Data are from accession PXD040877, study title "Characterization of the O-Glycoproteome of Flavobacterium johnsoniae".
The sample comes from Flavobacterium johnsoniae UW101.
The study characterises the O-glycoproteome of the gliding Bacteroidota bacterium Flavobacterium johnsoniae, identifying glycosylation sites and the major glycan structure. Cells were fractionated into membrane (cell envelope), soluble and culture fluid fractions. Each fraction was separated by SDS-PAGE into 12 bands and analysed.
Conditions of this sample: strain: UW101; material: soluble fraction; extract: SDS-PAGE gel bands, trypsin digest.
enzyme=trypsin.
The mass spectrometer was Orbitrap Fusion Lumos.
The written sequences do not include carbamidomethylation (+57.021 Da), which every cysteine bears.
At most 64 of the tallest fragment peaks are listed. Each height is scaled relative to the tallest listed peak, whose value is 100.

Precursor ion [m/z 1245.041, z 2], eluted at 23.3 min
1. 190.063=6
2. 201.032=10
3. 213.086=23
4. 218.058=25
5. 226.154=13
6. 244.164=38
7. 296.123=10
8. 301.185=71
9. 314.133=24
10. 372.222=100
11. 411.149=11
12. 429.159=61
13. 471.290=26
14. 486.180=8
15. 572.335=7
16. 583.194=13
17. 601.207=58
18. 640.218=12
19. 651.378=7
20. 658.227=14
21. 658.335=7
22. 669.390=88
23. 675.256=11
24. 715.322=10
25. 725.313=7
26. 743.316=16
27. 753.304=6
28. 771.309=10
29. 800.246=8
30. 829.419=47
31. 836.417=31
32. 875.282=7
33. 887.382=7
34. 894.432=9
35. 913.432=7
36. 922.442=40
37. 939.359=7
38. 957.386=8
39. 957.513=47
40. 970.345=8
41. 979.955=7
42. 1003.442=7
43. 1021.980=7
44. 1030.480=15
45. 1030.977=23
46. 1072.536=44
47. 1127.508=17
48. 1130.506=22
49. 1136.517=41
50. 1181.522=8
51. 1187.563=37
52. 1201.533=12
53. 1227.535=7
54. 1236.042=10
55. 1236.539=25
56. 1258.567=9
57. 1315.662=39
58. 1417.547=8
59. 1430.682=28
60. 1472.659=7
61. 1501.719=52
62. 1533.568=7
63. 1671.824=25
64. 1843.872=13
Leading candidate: GCPDTDGDGIADKDDKCPTVAGPK - 99%
Modifications: only the fixed ones | Formula: C100H161N29O41S2 | Calculated mass: 2488.0846 Da | Matched intensity: 83% | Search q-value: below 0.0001 | Measured neutral mass: 2488.067 Da | Residues the ladder does not order: G1-C2, P3-D4, G7-D8, P23-K24
What each peak is:
- y2, 244.164
- y3, 301.185
- y4, 372.222
- y5, 471.290
- y6, 572.335
- y7, 669.390
- y8, 829.419
- y9, 957.513
- y10, 1072.536
- y11, 1187.563
- y12, 1315.662
- y12++, 658.335
- y13, 1430.682
- y14, 1501.719
- y16, 1671.824
- y16++, 836.417
- y18, 1843.872
- y18++, 922.442
- y19++, 979.955
- y20++, 1030.480
- y22++, 1136.517
- b2, 218.058
- b9, 875.282
- b14, 1417.547
- y2-H2O, 226.154
- y7-H2O, 651.378
- y18-H2O++, 913.432
- y22-H2O++, 1127.508
- b8-H2O, 800.246
- b10-H2O, 970.345
- a2, 190.063
- parent-H2O++, 1236.042
- parent-NH3++, 1236.539
- PD internal, 213.086
- PDT-H2O internal, 296.123
- PDT internal, 314.133
- PDTD internal, 429.159
- PDTDG internal, 486.180
- PDTDGD internal, 601.207
- y20++ iso1, 1030.977